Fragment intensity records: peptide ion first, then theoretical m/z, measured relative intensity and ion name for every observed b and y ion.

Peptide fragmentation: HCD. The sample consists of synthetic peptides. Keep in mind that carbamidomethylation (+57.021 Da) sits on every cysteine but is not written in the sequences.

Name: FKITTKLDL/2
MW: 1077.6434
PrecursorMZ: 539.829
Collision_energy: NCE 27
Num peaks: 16
132.1019 19 y1
247.1288 11 y2
276.1707 74 b2
360.2129 2 y3
389.2547 27 b3
416.7682 3 b7^2+
466.2948 28 y8^2+
474.2816 29 b8^2+
488.3079 6 y4
490.3024 4 b4
589.3555 13 y5
591.3501 2 b5
690.4033 49 y6
719.4450 3 b6
803.4873 100 y7
832.5291 8 b7

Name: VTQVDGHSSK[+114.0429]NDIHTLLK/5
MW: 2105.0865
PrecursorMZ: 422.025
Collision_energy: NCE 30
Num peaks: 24
147.1128 100 y1
187.1441 6 y3^2+
201.1234 45 b2
260.1969 43 y2
306.1974 44 y5^2+
329.1819 9 b3
362.7394 61 y6^2+
373.2809 19 y3
420.2529 10 y7^2+
474.3286 65 y4
477.2744 14 y8^2+
502.9390 22 y12^3+
521.9461 18 y13^3+
560.2885 32 y14^3+
593.3112 17 y15^3+
598.3433 7 y9^2+
611.3875 63 y5
641.8593 10 y10^2+
685.3754 21 y11^2+
724.4716 18 y6
816.8899 9 b14^2+
839.4985 19 y7
839.9290 16 y14^2+
953.5414 14 y8

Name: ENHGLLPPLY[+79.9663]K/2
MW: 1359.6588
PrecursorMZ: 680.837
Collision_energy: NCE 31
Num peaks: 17
147.1128 6 y1
381.1517 8 b3
381.2007 2 b7^2+
390.1425 17 y2
429.7271 2 b8^2+
438.1732 8 b4
503.2265 3 y3
551.2573 17 b5
559.2939 22 y9^2+
600.2793 16 y4
616.3154 3 y10^2+
664.3413 22 b6
697.3320 100 y5
810.4161 14 y6
923.5002 3 y7
971.5309 2 b9
980.5217 13 y8

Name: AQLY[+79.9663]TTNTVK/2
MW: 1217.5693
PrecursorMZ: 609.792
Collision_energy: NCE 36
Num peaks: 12
147.1128 29 y1
200.1030 100 b2
246.1812 13 y2
313.1870 9 b3
347.2289 15 y3
461.2718 18 y4
510.2441 9 y8^2+
556.2167 2 b4
562.3195 25 y5
663.3672 41 y6
906.3969 50 y7
1019.4809 51 y8

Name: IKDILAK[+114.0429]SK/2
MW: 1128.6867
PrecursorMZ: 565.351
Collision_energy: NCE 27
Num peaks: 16
147.1128 2 y1
234.1448 5 y2
242.1863 22 b2
357.2133 14 b3
470.2973 10 b4
476.2827 9 y3
508.8086 49 y8^2+
547.3198 27 y4
583.3813 6 b5
654.4185 3 b6
660.4039 33 y5
773.4880 18 y6
888.5149 100 y7
896.5564 4 b7
983.5884 3 b8
1016.6099 4 y8